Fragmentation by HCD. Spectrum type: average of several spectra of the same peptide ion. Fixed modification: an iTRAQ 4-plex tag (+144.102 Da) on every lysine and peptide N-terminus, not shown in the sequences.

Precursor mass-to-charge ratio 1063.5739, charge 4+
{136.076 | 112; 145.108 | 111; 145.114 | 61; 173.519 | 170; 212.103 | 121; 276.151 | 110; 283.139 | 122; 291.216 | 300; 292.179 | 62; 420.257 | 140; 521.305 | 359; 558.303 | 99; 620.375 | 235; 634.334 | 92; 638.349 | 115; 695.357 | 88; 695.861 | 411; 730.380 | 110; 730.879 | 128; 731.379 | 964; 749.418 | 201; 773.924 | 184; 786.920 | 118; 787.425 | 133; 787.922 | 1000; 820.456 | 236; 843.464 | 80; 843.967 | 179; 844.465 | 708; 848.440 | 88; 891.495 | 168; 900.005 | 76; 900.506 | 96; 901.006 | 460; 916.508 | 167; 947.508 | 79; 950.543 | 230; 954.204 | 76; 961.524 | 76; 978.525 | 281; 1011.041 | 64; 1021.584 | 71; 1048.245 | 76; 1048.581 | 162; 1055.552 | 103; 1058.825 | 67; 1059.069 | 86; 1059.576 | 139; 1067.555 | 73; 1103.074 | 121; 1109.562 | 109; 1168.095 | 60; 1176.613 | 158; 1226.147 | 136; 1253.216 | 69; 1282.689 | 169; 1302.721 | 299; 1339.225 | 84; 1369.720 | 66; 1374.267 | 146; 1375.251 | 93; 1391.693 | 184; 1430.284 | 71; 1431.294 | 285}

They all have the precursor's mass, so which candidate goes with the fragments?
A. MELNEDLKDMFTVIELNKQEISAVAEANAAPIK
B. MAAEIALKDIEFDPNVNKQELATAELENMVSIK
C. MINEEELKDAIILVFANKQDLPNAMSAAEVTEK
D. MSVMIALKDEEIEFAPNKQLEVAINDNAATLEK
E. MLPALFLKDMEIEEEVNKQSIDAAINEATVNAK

The peptide is MINEEELKDAIILVFANKQDLPNAMSAAEVTEK (C). Matched fragment ions of the b and y series: 3 for A, 4 for B, 29 for C, 4 for D and 2 for E.

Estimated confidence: 99%
Matched peaks:
291.216,y1
420.257,y2
521.305,y3
620.375,y4
749.418,y5
820.456,y6
891.495,y7
978.525,y8
1109.562,y9
1391.693,y12
1067.555,y17++
1103.074,y18++
1176.613,y19++
1226.147,y20++
1282.689,y21++
1339.225,y22++
1431.294,y24++
276.151,b1
638.349,b8++
695.861,b9++
731.379,b10++
787.922,b11++
844.465,b12++
901.006,b13++
950.543,b14++
1374.267,b20++
916.508,b20+++
954.204,b21+++
1048.245,b24+++
1168.095,y19-NH3++
1059.069,p-H2O++++
212.103,internal-PN
283.139,internal-PNA
145.108,whole tag
1048.581,b24+++ isotope